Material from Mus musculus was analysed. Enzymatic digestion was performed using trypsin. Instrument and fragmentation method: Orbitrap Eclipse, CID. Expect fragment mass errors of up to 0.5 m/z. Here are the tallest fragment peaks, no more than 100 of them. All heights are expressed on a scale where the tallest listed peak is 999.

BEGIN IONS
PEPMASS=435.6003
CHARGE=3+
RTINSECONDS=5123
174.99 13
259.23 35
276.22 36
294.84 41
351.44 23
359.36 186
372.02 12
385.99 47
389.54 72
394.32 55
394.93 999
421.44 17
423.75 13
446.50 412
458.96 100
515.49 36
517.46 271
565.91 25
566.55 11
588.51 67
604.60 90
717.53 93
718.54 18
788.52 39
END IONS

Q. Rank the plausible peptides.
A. (tmtpro)-ALDLAAGITR
Estimated probability: 99%
Alternatives: none

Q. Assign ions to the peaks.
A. 276.22 = y2, 389.54 = y3, 446.50 = y4, 517.46 = y5, 588.51 = y6, 294.84 = y6++, 351.44 = y7++, 604.60 = b3, 717.53 = b4, 359.36 = b4++, 788.52 = b5, 394.93 = b5++, 458.96 = b7++, 515.49 = b8++, 565.91 = b9++, 385.99 = b5-H2O++, 718.54 = b4 isotope

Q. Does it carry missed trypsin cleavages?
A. Count: 0.

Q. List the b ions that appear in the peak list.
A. b3, b4, b5, b7, b8 and b9.

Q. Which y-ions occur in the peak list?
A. y2, y3, y4, y5, y6 and y7.

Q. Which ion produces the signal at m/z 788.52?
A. m/z 788.52 is b5: the first 5 residues (ALDLA), charge 1+.